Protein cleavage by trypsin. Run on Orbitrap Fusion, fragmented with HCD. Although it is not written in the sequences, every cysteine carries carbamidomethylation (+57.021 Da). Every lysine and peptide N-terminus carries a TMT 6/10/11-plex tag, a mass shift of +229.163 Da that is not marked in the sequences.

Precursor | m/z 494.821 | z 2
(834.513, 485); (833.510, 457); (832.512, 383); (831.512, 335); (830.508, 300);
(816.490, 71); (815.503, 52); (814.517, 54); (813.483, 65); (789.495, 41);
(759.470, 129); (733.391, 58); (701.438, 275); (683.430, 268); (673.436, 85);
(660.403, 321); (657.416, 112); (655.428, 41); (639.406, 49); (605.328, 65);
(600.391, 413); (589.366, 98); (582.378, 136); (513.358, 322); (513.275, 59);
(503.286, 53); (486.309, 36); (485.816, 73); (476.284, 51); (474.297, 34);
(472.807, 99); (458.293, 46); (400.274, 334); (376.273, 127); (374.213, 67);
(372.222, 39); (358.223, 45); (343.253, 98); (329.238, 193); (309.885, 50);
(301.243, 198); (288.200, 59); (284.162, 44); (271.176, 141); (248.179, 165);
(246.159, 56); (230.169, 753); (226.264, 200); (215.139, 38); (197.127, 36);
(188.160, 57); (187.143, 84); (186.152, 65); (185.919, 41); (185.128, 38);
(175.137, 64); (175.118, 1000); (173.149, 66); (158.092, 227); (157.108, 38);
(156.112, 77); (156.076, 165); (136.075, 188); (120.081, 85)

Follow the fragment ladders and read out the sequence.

The precursor at m/z 494.821 with charge 2+ has a neutral mass of 987.627 Da.

The y-ion series, read from the C-terminus, with a start of 19.018 (water plus a proton):
y1 175.118: +156.100 = R
y2 288.200: +113.082 = L/I
y4 476.284: +188.084 = a gap (could be S + T, in either order)
y5 589.366: +113.082 = L/I
y6 660.403: +71.037 = A
From: last y ion; to: whole peptide (MH+); difference: 328.23 = V with the terminal +229.16

Beginning at a proton (1.007), read the b ions from the N-terminus:
b1 329.238: +328.231 = V with the terminal +229.16
b2 400.274: +71.036 = A
b3 513.358: +113.084 = L/I
b4 600.391: +87.033 = S
b5 701.438: +101.047 = T
b6 814.517: +113.079 = L/I
What is left from the last b ion to MH+ less water: 156.11 = R

The matched peptide is VALSTLR, calculated mass 987.628 Da. The masses do not tell L from I, so that choice is not read from the ladders.

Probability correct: 99%
Fragment assignments:
* 175.118 = y1
* 288.200 = y2
* 476.284 = y4
* 589.366 = y5
* 660.403 = y6
* 329.238 = b1
* 400.274 = b2
* 513.358 = b3
* 600.391 = b4
* 701.438 = b5
* 814.517 = b6
* 157.108 = y1-H2O
* 158.092 = y1-NH3
* 271.176 = y2-NH3
* 372.222 = y3-NH3
* 582.378 = b4-H2O
* 683.430 = b5-H2O
* 301.243 = a1
* 485.816 = prec-H2O(2+)
* 486.309 = prec-NH3(2+)
* 185.128 = int AL
* 187.143 = int TL-CO
* 197.127 = int TL-H2O
* 215.139 = int TL
* 230.169 = whole tag